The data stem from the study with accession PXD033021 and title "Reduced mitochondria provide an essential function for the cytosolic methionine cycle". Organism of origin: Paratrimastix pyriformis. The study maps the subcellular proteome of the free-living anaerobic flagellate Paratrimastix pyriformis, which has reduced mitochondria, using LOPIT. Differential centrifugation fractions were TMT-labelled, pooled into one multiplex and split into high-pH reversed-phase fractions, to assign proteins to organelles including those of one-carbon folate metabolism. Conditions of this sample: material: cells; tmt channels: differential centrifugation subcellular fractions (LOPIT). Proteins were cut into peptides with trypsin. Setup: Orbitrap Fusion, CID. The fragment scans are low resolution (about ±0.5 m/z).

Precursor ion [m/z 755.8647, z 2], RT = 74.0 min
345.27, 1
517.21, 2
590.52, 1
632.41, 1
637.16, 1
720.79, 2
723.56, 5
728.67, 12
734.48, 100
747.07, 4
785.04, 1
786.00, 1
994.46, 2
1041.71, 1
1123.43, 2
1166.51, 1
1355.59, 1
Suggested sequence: (tmt)-DYEDIEEVNR (0.90)
Modified residues: a TMT 6/10/11-plex tag on the N-terminus
Molecular formula: C61[13C]4H100N15[15N]O25
Backbone bonds with an ion: 3 of 9
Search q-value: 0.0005
Protein: Trafficking protein particle complex subunit (PAPYR_7295, A0ABQ8UDG2)
Protein's organism: Paratrimastix pyriformis
Ion assignments: 517.21 = y4+, 1166.51 = y9+, 994.46 = b6+, 1123.43 = b7+, 734.48 = b4-H2O+, 747.07 = p-H2O++